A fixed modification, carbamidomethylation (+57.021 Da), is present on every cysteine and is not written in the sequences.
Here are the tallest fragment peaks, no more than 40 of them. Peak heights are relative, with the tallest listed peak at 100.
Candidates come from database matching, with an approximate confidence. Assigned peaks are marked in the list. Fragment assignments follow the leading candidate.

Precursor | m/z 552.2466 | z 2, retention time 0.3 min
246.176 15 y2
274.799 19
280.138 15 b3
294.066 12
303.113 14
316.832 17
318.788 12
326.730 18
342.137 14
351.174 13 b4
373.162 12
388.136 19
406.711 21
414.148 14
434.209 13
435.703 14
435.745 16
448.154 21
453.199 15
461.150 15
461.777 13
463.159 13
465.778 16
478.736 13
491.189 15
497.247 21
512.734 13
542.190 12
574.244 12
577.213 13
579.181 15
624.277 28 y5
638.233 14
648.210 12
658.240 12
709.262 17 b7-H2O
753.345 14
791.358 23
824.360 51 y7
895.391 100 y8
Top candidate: AHAAECSMVK 99%
Precursor mass error: -10.2 ppm
Explained intensity: 32%
Bonds covered: 5 of 9
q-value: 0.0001
Observed mass: 1102.479 Da

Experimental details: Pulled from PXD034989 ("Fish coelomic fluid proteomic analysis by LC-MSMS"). The enzyme used for digestion was trypsin. Spectrometer: timsTOF Pro.